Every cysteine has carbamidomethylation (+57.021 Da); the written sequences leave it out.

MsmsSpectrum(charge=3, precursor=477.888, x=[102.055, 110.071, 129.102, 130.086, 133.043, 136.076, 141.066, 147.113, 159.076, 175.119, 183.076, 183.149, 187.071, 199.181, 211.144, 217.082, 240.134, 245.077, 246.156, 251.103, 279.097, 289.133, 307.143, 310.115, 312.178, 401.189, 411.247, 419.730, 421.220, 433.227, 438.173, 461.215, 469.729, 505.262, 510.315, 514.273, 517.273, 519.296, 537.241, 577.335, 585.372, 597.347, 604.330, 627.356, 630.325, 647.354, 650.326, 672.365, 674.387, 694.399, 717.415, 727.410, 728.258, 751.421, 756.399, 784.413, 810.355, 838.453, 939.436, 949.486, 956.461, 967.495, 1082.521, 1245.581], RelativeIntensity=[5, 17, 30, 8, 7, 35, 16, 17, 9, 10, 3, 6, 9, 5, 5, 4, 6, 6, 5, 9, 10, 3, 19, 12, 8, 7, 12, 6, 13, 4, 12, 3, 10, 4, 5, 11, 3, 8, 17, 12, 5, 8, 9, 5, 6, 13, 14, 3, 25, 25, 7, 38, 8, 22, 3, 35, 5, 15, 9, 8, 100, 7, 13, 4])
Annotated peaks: imm. Y = 136.076 | y6 = 694.399 | y7 = 751.421 | imm. H = 110.071 | y8 = 838.453 | y10 = 1082.521 | y3 = 411.247 | y1 = 175.119 | a2 = 159.076 | b2 = 187.071 | y5 = 597.347 | y9-18 = 949.486 | y2 = 312.178 | y9 = 967.495 | y8^2 = 419.730 | imm. E = 102.055 | y4 = 510.315 | y11 = 1245.581
Candidates:
1) ADYDESGPSVVHR (confidence 0.99)
Elemental formula: C60H90N18O23
Calculated monoisotopic mass: 1430.6426 Da
Explained intensity: 28%
Bond coverage: 11 of 12
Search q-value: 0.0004

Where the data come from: The sample analysed here came from Nicotiana benthamiana. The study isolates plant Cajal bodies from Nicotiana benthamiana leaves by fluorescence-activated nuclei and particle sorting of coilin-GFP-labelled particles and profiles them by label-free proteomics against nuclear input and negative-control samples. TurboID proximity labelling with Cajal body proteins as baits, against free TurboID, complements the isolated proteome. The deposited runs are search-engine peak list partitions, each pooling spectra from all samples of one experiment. Experimental condition: material: leaf nuclear fractions and isolated Cajal bodies; extract: fluorescence-activated sorted nuclei and particles, crosslink reversed; method: label-free, Orbitrap Exploris 480, top20 HCD; pooled peak list. Peptides were produced with trypsin as the protease. Fragment peaks have been charge-reduced to 1+ wherever their charge could be determined.